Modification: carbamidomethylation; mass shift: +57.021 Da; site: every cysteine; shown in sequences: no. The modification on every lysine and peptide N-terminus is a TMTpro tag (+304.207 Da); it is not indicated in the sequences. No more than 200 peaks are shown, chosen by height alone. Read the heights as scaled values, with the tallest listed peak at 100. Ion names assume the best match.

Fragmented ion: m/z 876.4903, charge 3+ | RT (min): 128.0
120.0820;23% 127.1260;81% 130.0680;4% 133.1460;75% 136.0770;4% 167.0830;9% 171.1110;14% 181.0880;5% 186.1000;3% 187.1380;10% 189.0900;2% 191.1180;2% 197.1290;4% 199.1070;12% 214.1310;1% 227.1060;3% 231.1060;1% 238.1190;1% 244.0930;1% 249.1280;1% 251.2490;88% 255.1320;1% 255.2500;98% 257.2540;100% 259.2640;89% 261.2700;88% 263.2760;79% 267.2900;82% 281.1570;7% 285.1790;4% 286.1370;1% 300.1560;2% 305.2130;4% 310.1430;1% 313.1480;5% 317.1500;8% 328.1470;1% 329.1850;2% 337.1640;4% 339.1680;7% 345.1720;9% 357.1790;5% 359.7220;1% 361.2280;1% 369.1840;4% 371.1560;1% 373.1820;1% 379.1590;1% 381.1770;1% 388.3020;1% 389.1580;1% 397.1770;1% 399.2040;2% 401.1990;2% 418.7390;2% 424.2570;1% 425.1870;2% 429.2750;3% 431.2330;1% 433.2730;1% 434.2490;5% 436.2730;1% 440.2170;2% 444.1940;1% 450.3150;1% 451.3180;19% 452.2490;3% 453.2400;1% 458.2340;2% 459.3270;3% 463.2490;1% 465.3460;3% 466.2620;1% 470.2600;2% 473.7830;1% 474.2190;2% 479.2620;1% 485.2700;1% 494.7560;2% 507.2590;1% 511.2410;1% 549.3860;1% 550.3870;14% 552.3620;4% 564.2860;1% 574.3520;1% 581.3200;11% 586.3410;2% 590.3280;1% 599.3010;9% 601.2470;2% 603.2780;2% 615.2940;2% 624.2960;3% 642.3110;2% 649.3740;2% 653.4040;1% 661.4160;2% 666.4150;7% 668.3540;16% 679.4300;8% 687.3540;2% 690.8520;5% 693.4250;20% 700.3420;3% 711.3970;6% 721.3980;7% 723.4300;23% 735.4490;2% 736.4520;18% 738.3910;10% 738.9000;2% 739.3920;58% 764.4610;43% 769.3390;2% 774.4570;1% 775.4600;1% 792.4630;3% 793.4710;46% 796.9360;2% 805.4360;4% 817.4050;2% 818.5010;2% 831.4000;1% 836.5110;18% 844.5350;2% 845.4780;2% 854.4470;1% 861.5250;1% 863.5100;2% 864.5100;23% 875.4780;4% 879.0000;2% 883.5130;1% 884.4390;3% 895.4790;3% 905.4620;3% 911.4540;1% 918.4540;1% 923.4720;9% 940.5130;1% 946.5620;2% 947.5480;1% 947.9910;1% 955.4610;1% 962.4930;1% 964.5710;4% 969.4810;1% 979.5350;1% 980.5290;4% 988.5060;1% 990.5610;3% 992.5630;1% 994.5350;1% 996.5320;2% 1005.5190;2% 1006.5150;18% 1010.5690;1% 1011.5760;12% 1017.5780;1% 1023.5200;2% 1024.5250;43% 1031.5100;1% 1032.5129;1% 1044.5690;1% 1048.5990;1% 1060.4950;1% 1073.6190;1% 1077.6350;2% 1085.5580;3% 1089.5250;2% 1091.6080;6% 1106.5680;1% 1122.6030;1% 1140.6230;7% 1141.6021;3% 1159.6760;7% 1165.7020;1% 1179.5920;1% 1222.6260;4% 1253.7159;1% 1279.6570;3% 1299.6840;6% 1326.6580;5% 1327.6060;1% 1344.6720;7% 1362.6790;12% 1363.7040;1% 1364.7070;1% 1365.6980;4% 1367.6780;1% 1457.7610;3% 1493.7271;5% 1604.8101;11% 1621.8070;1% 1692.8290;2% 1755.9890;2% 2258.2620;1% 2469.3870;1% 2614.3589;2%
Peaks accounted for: imm F 120.0820, reporter 127.1260, reporter 133.1460, whole tag 305.2130, b1 433.2730, y1 451.3180, y6-H2O(2+) 473.7830, y2 552.3620, y3-NH3 649.3740, y3 666.4150, b3 693.4250, y4 723.4300, b4 764.4610, y5-H2O 818.5010, y5 836.5110, b5 861.5250, y6-H2O 946.5620, y6-NH3 947.5480, y6 964.5710, b6 990.5610, b7 1091.6080, b10 1364.7070
Potential peptides:
- QFIAPETSEGVSLQLGNTK	0.90
Modified residues: only the fixed ones | Precursor error: +1.0 ppm | Share of listed intensity explained: 20% | Bond coverage: 13 of 18 | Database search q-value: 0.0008 | Source protein: heparosan-N-sulfate-glucuronate 5-epimerase (Glce, A0A9J7G0M2) | Residues: 273-291 | Species: Cricetulus griseus

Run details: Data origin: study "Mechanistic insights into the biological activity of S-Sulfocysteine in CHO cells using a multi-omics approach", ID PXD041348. Organism of origin: Cricetulus griseus. Sample conditions: run type: fraction series; strain: CHO-K1 GS; material: cells; extract: tryptic peptides, high pH reversed-phase fraction; fraction: fraction 3. The peptides come from proteins digested with trypsin. Spectra from timsTOF Pro.